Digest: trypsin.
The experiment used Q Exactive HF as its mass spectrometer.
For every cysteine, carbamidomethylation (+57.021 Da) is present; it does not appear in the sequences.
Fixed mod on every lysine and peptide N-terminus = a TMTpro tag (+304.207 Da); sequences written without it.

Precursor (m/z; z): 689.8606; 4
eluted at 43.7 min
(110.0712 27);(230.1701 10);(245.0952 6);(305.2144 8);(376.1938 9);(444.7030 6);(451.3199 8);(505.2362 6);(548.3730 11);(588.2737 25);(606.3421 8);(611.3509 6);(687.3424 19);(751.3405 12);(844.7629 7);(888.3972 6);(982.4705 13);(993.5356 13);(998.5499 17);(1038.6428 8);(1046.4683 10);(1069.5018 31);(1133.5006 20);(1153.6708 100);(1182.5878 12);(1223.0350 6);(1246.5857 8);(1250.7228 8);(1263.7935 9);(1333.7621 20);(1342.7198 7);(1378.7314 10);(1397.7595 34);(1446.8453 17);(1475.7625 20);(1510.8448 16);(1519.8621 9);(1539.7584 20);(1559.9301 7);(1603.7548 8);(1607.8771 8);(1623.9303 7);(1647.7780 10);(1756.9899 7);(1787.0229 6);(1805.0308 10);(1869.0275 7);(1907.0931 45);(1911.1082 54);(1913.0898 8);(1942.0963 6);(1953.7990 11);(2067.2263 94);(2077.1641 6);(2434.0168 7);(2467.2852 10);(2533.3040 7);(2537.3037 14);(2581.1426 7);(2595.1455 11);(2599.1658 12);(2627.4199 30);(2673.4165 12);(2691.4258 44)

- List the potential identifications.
  SVDKDPM(ox)LLSGTHVM(ox)EGSGR
Certainty: secure

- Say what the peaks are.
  [(376.1938, "y4"), (505.2362, "y5"), (751.3405, "y7"), (888.3972, "y8"), (444.7030, "y8++"), (1046.4683, "y10"), (1133.5006, "y11"), (1246.5857, "y12"), (1603.7548, "y15"), (606.3421, "b3"), (1038.6428, "b4"), (1153.6708, "b5"), (1250.7228, "b6"), (1397.7595, "b7"), (1510.8448, "b8"), (1623.9303, "b9"), (1869.0275, "b12"), (588.2737, "y6-CH4SO"), (687.3424, "y7-CH4SO"), (982.4705, "y10-CH4SO"), (1069.5018, "y11-CH4SO"), (1182.5878, "y12-CH4SO"), (1539.7584, "y15-CH4SO"), (1333.7621, "b7-CH4SO"), (1446.8453, "b8-CH4SO"), (1559.9301, "b9-CH4SO"), (1805.0308, "b12-CH4SO"), (1942.0963, "b13-CH4SO"), (110.0712, "immonium H"), (305.2144, "intact tag")]